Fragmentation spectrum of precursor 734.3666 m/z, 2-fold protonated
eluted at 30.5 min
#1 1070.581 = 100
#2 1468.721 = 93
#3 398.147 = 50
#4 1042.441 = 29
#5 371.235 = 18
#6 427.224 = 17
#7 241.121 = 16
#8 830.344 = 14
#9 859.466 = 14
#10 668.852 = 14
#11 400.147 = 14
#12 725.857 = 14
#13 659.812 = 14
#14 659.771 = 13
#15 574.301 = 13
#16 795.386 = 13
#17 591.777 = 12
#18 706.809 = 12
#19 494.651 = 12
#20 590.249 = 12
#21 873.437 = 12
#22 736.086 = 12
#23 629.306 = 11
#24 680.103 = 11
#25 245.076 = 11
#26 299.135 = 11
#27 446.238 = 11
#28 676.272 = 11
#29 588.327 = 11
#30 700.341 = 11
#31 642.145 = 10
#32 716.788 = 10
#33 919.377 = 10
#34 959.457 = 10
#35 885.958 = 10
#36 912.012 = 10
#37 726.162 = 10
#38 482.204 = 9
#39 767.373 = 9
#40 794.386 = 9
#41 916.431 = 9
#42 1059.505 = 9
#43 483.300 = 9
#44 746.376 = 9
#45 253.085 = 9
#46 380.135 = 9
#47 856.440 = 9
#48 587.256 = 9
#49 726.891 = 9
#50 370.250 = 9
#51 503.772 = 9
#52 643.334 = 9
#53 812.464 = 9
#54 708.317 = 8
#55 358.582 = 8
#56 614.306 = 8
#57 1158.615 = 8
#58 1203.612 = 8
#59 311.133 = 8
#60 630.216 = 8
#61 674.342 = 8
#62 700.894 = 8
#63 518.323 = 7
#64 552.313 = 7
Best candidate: MHEPISVGELAER [very likely, 90%]
PTMs: none
Chemical formula: C62H102N18O21S
Theoretical neutral mass: 1466.7188 Da
Intensity explained: 23%
Bond coverage: 3 of 12
Protein's organism: Caulobacter vibrioides
Precursor neutral mass: 1466.719 Da
Order taken from the database: H2-E3, P4-V7, G8-R13
Peak assignments:
#1 1070.581 = 100 (y10)
#2 1468.721 = 93 (?)
#3 398.147 = 50 (b3)
#4 1042.441 = 29 (?)
#5 371.235 = 18 (?)
#6 427.224 = 17 (?)
#7 241.121 = 16 (?)
#8 830.344 = 14 (?)
#9 859.466 = 14 (?)
#10 668.852 = 14 (y12++)
#11 400.147 = 14 (?)
#12 725.857 = 14 (p-NH3++)
#13 659.812 = 14 (?)
#14 659.771 = 13 (?)
#15 574.301 = 13 (?)
#16 795.386 = 13 (?)
#17 591.777 = 12 (?)
#18 706.809 = 12 (?)
#19 494.651 = 12 (?)
#20 590.249 = 12 (?)
#21 873.437 = 12 (?)
#22 736.086 = 12 (?)
#23 629.306 = 11 (?)
#24 680.103 = 11 (?)
#25 245.076 = 11 (?)
#26 299.135 = 11 (?)
#27 446.238 = 11 (?)
#28 676.272 = 11 (?)
#29 588.327 = 11 (?)
#30 700.341 = 11 (?)
#31 642.145 = 10 (?)
#32 716.788 = 10 (?)
#33 919.377 = 10 (?)
#34 959.457 = 10 (?)
#35 885.958 = 10 (?)
#36 912.012 = 10 (?)
#37 726.162 = 10 (?)
#38 482.204 = 9 (?)
#39 767.373 = 9 (?)
#40 794.386 = 9 (b7)
#41 916.431 = 9 (?)
#42 1059.505 = 9 (?)
#43 483.300 = 9 (?)
#44 746.376 = 9 (?)
#45 253.085 = 9 (?)
#46 380.135 = 9 (b3-H2O)
#47 856.440 = 9 (?)
#48 587.256 = 9 (?)
#49 726.891 = 9 (?)
#50 370.250 = 9 (?)
#51 503.772 = 9 (?)
#52 643.334 = 9 (?)
#53 812.464 = 9 (?)
#54 708.317 = 8 (?)
#55 358.582 = 8 (?)
#56 614.306 = 8 (?)
#57 1158.615 = 8 (?)
#58 1203.612 = 8 (?)
#59 311.133 = 8 (?)
#60 630.216 = 8 (?)
#61 674.342 = 8 (y6)
#62 700.894 = 8 (?)
#63 518.323 = 7 (?)
#64 552.313 = 7 (?)

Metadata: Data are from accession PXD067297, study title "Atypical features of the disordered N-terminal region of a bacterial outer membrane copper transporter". Organism: Caulobacter vibrioides NA1000. Protease: trypsin. The measurements were made on timsTOF Pro.